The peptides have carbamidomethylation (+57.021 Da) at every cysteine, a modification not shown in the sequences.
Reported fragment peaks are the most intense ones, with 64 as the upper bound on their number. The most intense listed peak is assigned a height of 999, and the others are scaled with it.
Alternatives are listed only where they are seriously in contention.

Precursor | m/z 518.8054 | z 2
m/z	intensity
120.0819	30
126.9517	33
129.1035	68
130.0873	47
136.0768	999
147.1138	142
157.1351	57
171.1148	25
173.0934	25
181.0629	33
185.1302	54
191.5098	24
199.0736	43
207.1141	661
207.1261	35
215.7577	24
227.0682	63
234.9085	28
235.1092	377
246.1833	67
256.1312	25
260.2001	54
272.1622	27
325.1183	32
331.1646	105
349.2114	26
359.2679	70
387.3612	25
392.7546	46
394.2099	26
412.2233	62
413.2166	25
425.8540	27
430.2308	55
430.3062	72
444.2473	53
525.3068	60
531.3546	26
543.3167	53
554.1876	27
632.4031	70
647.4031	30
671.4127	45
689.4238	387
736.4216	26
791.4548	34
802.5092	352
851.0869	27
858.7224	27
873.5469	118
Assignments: 129.1035: y1-18 | 130.0873: y1-17 | 136.0768: imm Y | 147.1138: y1 | 157.1351: internal AL-28 | 171.1148: internal LG | 173.0934: internal TA | 185.1302: internal AL | 207.1141: a2 | 235.1092: b2 | 260.2001: y2 | 272.1622: internal LGT | 331.1646: internal GTTA | 359.2679: y3 | 392.7546: y8-18^2+ | 430.3062: y4 | 531.3546: y5 | 632.4031: y6 | 671.4127: y7-18 | 689.4238: y7 | 802.5092: y8 | 873.5469: y9
Candidates, best first:
1. YALGTTAVLK [99%]
Precursor error: -0.2 ppm; Residues the ladder does not order: none

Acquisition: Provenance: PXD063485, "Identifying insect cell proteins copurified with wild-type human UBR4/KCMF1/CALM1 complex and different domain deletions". The biological source of the sample is Trichoplusia ni. Experimental condition: strain: High Five cells; material: purified recombinant human UBR4/KCMF1/CALM1 complex with copurified insect proteins; extract: HisTrap affinity and size-exclusion purification. The sample was digested using trypsin. The measurements used Orbitrap Exploris 480 as the mass spectrometer and HCD for fragmentation.